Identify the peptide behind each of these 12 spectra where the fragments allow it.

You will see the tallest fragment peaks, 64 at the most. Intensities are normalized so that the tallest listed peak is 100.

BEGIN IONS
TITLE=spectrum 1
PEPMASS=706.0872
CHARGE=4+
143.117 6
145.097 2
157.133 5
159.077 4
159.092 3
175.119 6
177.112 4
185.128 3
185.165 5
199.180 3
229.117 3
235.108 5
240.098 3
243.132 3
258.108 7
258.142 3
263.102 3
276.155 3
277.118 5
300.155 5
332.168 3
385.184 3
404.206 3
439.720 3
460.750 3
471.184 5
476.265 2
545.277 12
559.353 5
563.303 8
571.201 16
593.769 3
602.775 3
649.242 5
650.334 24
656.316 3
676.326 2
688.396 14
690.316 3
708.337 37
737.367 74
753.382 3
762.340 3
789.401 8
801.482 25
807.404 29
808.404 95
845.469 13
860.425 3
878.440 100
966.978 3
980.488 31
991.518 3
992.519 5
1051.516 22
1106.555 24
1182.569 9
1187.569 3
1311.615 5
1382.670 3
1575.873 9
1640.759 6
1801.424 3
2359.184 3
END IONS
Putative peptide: EKLC[Propionamide]YVALDFEQEMATAASSSSLEK - 70%
Neutral mass: 2820.320 Da
Labelled peaks: 878.440 b7, 808.404 y8, 737.367 y7, 708.337 b5, 980.488 y10, 807.404 b6, 1106.555 b9, 650.334 y6, 1051.516 y11, 545.277 b4, 1182.569 y12, 563.303 y5, 789.401 b6-H2O, 258.108 internal-EQ, 277.118 internal-FE, 300.155 internal-ALD, 235.108 internal-DF-CO, 157.133 internal-AL-CO, 1311.615 y13, 177.112 b3-H2O 2+, 159.077 internal-AS, 240.098 internal-EQ-H2O, 185.128 internal-AL, 263.102 internal-DF, 991.518 b8, 276.155 y2, 243.132 internal-LE, 860.425 b7-H2O, 404.206 b6 2+, 229.117 internal-LD, 258.142 b2, 656.316 y13 2+, 1382.670 b11, 690.316 b5-H2O, 439.720 b7 2+, 476.265 y4

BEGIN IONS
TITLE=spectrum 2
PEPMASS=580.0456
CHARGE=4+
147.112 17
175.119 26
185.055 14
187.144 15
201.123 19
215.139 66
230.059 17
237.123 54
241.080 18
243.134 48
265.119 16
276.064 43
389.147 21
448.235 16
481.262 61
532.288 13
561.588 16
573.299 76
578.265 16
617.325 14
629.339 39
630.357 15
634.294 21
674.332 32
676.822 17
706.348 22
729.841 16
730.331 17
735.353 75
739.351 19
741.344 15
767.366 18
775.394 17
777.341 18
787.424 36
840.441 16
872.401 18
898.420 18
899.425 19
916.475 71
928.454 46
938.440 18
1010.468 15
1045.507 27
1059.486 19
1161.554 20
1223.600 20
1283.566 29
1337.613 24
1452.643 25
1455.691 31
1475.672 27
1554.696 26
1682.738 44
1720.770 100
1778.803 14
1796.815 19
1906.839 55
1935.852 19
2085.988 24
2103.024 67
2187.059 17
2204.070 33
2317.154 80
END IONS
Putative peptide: LTGIK[Methyl]HELQANC[Carbamidomethyl]YEEVKDR - 30%; else LTGIKHE[Methyl]LQANC[Carbamidomethyl]YEEVKDR - 5%
These differ only in where the modification sits.
Neutral mass: 2316.153 Da
Labelled peaks (top candidate): 2317.154 prec, 2103.024 y17, 215.139 b2, 2204.070 y18, 1283.566 y10, 175.119 y1, 2085.988 y17-NH3, 2187.059 y18-NH3, 775.394 y6, 187.144 a2

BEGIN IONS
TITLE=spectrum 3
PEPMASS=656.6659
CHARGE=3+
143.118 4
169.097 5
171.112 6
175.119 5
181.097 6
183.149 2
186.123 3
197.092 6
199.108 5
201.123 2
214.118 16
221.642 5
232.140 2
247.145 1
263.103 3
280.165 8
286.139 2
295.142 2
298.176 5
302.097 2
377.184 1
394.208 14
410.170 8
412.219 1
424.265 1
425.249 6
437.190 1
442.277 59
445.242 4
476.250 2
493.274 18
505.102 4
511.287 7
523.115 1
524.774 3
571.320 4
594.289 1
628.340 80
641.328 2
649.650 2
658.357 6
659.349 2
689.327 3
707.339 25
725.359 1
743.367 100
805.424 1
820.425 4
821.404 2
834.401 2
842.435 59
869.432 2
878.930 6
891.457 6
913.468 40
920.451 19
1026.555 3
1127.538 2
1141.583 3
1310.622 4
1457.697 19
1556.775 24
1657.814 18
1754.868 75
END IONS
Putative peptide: no reliable match
Neutral mass: 1966.976 Da

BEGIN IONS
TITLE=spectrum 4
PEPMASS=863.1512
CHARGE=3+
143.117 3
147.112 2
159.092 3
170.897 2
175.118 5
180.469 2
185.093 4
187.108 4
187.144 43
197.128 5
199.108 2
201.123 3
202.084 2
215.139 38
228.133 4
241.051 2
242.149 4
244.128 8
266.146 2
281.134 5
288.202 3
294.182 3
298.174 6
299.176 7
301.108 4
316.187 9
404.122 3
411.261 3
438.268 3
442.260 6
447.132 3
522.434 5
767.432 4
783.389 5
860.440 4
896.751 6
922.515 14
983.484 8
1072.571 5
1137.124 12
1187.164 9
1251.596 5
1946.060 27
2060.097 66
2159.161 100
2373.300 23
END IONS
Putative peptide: TLTIVDTGIGMTK[Methyl]ADLINNLGTIAK - 15%; else TLTLVDTGIGMTK[Methyl]ADLINNLGTIAK - 15%
Leucine and isoleucine cannot be told apart here.
Neutral mass: 2586.432 Da
Labelled peaks (top candidate): 2159.161 y21, 2060.097 y20, 187.144 a2, 215.139 b2, 2373.300 y23, 922.515 y18 2+, 1187.164 y23 2+, 316.187 b3, 298.174 b3-H2O, 197.128 b2-H2O, 228.133 internal-IN, 201.123 y2-NH3, 411.261 b4-H2O, 147.112 y1

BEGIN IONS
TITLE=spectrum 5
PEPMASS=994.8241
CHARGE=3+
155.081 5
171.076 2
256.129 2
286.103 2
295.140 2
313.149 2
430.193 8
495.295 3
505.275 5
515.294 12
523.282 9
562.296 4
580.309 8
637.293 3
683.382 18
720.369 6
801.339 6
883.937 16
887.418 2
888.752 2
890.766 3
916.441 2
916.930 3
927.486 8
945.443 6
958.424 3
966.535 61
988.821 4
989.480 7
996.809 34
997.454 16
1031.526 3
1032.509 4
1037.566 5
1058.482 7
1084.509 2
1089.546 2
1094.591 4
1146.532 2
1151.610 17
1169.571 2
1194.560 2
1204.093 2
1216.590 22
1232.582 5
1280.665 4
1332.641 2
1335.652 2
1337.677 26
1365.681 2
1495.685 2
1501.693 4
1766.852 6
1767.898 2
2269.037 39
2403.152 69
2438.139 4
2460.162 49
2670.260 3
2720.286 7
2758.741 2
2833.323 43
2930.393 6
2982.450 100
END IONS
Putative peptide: no peptide assigned
Neutral mass: 2981.450 Da

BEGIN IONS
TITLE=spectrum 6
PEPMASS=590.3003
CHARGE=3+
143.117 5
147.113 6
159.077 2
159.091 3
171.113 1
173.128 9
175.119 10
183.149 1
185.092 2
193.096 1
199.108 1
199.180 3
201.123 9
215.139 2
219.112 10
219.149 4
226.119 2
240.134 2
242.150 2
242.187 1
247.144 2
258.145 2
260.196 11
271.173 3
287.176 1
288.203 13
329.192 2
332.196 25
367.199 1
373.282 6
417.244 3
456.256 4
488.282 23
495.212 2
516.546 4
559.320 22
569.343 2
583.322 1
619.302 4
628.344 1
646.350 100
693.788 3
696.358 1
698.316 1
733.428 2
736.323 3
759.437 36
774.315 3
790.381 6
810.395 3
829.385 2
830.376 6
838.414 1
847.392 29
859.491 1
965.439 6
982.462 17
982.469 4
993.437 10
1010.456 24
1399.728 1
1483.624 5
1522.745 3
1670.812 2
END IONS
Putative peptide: unidentified
Neutral mass: 1767.879 Da

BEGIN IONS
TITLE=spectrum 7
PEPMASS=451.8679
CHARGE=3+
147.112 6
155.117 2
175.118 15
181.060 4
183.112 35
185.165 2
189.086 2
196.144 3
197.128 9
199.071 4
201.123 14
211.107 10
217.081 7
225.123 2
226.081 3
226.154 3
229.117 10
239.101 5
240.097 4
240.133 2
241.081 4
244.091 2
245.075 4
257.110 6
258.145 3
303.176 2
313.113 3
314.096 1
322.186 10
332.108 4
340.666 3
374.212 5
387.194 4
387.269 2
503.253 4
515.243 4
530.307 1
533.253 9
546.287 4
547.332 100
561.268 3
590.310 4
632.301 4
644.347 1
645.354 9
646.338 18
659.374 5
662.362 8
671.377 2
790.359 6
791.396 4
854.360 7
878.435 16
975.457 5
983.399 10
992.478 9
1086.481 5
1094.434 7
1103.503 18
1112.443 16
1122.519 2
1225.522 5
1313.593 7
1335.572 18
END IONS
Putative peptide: QLEEAEEEAQR and a sodium ion in place of a proton (+21.982 Da), position not fixed by the fragments - 90%
Neutral mass: 1352.582 Da
Labelled peaks: 1112.443 y9, 175.118 y1, 983.399 y8, 1094.434 y9-H2O, 854.360 y7, 1225.522 y10, 374.212 y3, 632.301 y5, 503.253 y4, 303.176 y2, 225.123 b2-NH3

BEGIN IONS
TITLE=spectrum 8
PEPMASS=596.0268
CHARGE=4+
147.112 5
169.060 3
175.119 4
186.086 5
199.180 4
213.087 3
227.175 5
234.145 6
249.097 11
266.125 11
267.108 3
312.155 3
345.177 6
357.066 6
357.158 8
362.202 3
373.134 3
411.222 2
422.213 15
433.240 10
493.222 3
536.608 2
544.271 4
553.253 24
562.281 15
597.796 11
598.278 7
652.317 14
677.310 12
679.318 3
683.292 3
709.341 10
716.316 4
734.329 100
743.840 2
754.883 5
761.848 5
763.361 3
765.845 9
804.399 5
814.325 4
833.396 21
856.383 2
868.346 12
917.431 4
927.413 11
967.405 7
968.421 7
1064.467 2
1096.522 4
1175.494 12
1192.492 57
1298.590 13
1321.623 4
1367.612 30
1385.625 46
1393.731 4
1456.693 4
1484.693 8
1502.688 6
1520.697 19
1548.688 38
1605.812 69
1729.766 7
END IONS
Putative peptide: HQGVMVGM[Oxidation]GQK[Methyl]DSYVGDEAQSK - 65%; else HQGVMVGM[Oxidation]GQKD[Methyl]SYVGDEAQSK - 15%
These differ only in where the modification sits.
Neutral mass: 2380.078 Da
Labelled peaks (top candidate): 734.329 y7, 1385.625 b13, 1548.688 b14, 1367.612 b13-H2O, 553.253 b5, 833.396 y8, 1520.697 a14, 562.281 y5, 422.213 b4, 652.317 b6, 1298.590 b12, 677.310 y6, 266.125 b2, 249.097 b2-NH3, 433.240 y4, 709.341 b7, 765.845 b14-H2O 2+, 1484.693 b14-CH4SO, 1729.766 y16, 234.145 y2, 345.177 y3-NH3, 186.086 internal-QG, 147.112 y1, 716.316 y7-H2O, 544.271 y5-H2O, 1321.623 b13-CH4SO, 763.361 y14 2+, 373.134 internal-GDEA, 362.202 y3, 856.383 b8

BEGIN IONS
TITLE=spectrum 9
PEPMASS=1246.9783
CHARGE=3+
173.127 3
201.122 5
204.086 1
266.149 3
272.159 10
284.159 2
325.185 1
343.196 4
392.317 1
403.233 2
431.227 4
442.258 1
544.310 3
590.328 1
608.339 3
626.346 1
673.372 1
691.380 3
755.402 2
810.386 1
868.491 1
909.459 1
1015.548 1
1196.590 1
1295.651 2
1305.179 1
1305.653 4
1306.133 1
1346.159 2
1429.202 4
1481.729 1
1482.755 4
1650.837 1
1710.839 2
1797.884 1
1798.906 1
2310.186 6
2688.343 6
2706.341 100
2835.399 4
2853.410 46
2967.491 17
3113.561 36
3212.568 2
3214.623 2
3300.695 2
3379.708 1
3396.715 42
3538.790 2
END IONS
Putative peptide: TVAAPSVFIFPPSDEQLK[Methyl]SGTASVVC[Carbamidomethyl]LLNNFYPR - 30%; else TVAAPSVFIFPPSDE[Methyl]QLKSGTASVVC[Carbamidomethyl]LLNNFYPR - 5%
These differ only in where the modification sits.
Neutral mass: 3737.913 Da
Labelled peaks (top candidate): 2706.341 y24, 2853.410 y25, 3396.715 y30, 3113.561 y27, 272.159 b3, 2688.343 y24-H2O, 2310.186 y20, 201.122 b2, 431.227 internal-PSVF, 343.196 b4, 2835.399 y25-H2O, 691.380 internal-PSVFIF, 173.127 a2, 608.339 b7-H2O, 544.310 internal-PSVFI, 266.149 internal-PSV-H2O, 1295.651 y10, 284.159 internal-PSV, 755.402 b8-H2O, 3538.790 y32, 868.491 b9-H2O, 626.346 b7, 3379.708 y30-NH3, 1797.884 y16, 1196.590 y9, 810.386 y6, 325.185 b4-H2O, 1015.548 b10-H2O

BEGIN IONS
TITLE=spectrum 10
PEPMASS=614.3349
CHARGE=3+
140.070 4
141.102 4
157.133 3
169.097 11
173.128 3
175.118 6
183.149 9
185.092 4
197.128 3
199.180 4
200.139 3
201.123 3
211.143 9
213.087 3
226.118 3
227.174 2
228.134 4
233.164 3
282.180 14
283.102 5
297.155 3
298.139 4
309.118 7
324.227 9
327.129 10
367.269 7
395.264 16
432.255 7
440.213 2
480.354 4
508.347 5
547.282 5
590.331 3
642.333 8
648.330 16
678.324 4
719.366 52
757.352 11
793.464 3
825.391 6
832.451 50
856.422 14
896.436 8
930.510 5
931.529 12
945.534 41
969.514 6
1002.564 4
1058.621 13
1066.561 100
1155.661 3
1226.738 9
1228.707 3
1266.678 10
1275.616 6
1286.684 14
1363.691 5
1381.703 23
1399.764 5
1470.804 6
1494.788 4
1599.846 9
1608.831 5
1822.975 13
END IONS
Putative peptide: QLEAIDQLHLEYAK[Methyl]R - 30%; else QLEAIDQLHLE[Methyl]YAKR - 5%
These differ only in where the modification sits.
Neutral mass: 1839.983 Da
Labelled peaks (top candidate): 1286.684 y10, 1599.846 y13, 1470.804 y12, 175.118 y1, 1399.764 y11, 930.510 y7

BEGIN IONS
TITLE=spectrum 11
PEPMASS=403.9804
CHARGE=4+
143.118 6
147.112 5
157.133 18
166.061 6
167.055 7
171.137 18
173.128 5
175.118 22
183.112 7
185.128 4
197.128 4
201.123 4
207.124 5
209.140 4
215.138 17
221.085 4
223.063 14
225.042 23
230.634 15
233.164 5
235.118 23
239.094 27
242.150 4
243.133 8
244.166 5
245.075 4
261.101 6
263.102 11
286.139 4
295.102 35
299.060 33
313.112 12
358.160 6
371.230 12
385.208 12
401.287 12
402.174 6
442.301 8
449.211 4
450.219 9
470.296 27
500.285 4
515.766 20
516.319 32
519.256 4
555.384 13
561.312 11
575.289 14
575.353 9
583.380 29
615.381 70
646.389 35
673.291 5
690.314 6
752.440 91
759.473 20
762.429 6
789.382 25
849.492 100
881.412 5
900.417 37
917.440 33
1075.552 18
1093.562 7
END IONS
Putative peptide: LK[Methyl]DVLLQVDDERR - 75%; else LKD[Methyl]VLLQVDDERR - 15%
These differ only in where the modification sits.
Neutral mass: 1611.892 Da
Labelled peaks (top candidate): 900.417 y7-NH3, 917.440 y7, 583.380 b5, 470.296 b4, 789.382 y6, 175.118 y1, 515.766 y8 2+, 230.634 y3 2+, 575.289 y4, 555.384 a5, 371.230 b3, 450.219 y7-H2O 2+, 442.301 a4, 690.314 y5, 673.291 y5-NH3

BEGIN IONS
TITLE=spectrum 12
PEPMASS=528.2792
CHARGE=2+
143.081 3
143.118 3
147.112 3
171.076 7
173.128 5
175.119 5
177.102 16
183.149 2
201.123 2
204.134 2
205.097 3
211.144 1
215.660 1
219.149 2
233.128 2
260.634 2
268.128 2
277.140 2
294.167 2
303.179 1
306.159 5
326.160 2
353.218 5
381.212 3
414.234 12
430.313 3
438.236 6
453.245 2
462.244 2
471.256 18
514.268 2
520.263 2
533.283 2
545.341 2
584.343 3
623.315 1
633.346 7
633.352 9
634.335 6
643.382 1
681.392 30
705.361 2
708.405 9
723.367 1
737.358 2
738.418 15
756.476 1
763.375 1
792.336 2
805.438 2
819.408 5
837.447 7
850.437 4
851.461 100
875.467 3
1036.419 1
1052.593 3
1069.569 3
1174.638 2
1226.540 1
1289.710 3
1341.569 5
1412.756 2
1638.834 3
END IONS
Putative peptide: GFP[Oxidation]GPLGPP[Oxidation]GK - 65%; else GFP[Oxidation]GPLGP[Oxidation]PGK - 5%
These differ only in where the modification sits.
Neutral mass: 1054.544 Da
Labelled peaks (top candidate): 851.461 y9, 681.392 y7, 471.256 y5, 177.102 a2, 738.418 y8, 414.234 y4, 171.076 internal-P[Oxidation]G, 438.236 internal-P[Oxidation]GPLG, 147.112 y1, 584.343 y6, 381.212 internal-P[Oxidation]GPL, 143.081 internal-P[Oxidation]G-CO, 205.097 b2, 183.149 internal-PL-CO, 268.128 internal-P[Oxidation]GP, 204.134 y2, 211.144 internal-PL

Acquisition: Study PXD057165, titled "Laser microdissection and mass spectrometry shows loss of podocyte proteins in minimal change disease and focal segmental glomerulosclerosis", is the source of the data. organism=Homo sapiens. The proteins had been digested by trypsin. The peptides were measured on Q Exactive.